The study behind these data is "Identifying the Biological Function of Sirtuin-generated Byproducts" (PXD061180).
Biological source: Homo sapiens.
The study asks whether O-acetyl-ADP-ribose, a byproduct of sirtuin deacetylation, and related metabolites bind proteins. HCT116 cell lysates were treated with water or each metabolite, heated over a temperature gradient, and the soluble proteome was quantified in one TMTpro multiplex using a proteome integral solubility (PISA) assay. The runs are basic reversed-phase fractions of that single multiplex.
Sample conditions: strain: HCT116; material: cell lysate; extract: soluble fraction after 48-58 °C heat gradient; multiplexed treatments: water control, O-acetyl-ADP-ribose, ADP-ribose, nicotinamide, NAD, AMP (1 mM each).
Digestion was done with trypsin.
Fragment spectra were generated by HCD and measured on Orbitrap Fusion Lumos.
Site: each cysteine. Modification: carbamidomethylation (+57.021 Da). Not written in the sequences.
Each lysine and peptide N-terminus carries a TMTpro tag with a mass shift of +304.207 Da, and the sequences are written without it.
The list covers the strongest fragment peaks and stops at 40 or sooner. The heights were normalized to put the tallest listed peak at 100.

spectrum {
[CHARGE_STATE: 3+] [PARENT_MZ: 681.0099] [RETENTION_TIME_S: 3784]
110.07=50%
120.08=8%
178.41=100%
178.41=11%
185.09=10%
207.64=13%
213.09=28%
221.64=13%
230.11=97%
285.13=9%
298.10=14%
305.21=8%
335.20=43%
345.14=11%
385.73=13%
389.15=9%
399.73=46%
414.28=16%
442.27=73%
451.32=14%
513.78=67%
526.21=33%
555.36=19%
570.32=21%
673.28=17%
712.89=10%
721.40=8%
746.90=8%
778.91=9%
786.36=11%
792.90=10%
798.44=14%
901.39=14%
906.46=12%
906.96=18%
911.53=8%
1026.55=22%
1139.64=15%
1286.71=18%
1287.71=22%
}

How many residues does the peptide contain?
Residue count: 14.

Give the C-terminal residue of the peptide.
Asparagine [N].

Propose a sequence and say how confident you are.
* HLNEIDLFHCIDPN 99%

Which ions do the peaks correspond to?
Imm-H (110.07), Imm-F (120.08), y2-NH3 (213.09), b1 2+ (221.64), y2 (230.11), int FH (285.13), int HC (298.10), whole tag (305.21), b3 2+ (335.20), y3 (345.14), int CID (389.15), b4 2+ (399.73), a1 (414.28), b1 (442.27), b6 2+ (513.78), int HCID (526.21), b2 (555.36), b7 2+ (570.32), b4 (798.44), b12 2+ (906.46), b12 2+ isotope (906.96), b5 (911.53), b6 (1026.55), b7 (1139.64), b8 (1286.71), b8 isotope (1287.71)

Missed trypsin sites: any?
It has none.